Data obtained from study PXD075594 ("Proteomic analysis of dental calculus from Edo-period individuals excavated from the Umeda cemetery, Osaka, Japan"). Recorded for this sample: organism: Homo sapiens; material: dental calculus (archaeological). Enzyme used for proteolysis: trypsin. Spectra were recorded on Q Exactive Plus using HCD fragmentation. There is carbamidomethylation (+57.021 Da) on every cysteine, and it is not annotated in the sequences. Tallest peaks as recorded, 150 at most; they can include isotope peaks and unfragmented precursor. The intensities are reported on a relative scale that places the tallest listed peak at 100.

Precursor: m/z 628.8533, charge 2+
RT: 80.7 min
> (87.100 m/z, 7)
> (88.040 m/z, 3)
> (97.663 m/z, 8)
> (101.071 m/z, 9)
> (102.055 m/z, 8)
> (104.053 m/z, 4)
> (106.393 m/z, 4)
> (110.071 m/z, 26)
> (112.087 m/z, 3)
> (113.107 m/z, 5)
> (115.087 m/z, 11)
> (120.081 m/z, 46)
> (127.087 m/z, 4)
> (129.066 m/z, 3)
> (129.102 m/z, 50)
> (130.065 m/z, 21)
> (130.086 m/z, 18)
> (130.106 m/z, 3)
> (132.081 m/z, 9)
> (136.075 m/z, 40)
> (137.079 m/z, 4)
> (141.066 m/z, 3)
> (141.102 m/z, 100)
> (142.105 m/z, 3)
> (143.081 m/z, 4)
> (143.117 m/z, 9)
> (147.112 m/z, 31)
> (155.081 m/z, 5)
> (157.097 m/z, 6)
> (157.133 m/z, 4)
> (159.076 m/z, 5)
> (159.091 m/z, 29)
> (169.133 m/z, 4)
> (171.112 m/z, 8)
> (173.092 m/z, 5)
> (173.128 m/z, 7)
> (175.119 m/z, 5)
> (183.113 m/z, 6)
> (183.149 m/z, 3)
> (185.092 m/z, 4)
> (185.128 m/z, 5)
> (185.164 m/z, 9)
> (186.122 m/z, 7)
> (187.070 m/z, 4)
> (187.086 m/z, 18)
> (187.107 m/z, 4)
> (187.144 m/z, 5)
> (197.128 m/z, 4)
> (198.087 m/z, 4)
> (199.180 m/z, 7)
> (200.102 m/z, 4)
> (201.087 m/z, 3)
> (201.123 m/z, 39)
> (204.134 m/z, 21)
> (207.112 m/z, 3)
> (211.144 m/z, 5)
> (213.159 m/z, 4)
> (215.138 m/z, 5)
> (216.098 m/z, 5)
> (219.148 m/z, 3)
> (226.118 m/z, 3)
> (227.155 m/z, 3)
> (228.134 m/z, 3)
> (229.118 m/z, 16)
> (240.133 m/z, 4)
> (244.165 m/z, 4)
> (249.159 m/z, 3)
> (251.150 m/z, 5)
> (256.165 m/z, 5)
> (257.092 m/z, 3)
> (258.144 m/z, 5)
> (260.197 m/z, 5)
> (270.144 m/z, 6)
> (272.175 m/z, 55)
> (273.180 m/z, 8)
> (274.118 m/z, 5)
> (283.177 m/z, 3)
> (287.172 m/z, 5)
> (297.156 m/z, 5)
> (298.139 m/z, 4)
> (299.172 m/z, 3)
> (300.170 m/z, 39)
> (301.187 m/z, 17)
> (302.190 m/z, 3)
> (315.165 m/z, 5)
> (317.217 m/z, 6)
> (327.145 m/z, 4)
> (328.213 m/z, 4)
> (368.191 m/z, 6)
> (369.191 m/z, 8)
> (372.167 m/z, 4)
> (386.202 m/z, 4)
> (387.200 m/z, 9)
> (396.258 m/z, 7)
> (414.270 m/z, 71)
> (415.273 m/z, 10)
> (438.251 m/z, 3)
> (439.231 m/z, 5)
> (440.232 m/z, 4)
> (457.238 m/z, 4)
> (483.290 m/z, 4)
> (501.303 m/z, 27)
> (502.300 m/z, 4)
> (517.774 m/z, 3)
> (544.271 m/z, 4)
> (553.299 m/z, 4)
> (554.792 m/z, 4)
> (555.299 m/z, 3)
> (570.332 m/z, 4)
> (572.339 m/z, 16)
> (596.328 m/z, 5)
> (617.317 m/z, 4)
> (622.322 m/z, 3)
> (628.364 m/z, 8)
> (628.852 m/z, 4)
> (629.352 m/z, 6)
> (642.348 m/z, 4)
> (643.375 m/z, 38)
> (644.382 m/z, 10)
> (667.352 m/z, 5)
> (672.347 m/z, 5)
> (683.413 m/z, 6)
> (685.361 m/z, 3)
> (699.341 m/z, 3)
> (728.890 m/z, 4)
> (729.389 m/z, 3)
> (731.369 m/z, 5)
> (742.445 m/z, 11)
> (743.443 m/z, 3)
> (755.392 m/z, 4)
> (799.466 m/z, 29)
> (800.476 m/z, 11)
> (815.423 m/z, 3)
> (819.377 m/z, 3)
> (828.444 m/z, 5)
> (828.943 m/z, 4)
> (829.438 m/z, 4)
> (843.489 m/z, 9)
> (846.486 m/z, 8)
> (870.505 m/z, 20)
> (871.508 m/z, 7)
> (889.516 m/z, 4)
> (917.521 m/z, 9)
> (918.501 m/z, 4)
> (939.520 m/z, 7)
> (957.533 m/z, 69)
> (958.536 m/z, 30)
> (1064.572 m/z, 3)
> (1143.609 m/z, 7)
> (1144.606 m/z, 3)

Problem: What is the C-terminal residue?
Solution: K, that is, lysine.

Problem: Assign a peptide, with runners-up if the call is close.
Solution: IWSAGVAASPLGK 99%

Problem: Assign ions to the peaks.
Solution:
y4 414.270
y11 957.533
a2 272.175
y1-H2O 129.102
b2 300.170
y7 643.375
y1 147.112
y11 M+1 958.536
immonium W 159.091
y9 799.466
y5 501.303
y2 204.134
y10 870.505
y1-NH3 130.086
y6 572.339
internal-AA-CO 115.087
y8 742.445
y9 M+1 800.476
y4 M+1 415.273
y7 M+1 644.382
internal-VA-CO 143.117
internal-AG-CO 101.071
b3 387.200
internal-VA 171.112
b3-H2O 369.191
a2 M+1 273.180
y4-H2O 396.258
y10 M+1 871.508
y2-H2O 186.122
y11-H2O 939.520
y12 1143.609
internal-GV 157.097
y3 317.217
internal-SAG 216.098
internal-WS 274.118
b7-H2O 667.352
internal-PL 211.144
internal-SAGV 315.165
internal-SA 159.076
internal-SP 185.092
internal-AA 143.081
precursor²⁺ 628.852
y2-NH3 187.107
y5-H2O 483.290
internal-SAG-H2O 198.087
y8 M+1 743.443
internal-AG 129.066
internal-PL-CO 183.149
internal-AGV 228.134
y12 M+1 1144.606
internal-AGVA 299.172
internal-SA-H2O 141.066
b7 685.361
y1-H2O M+1 130.106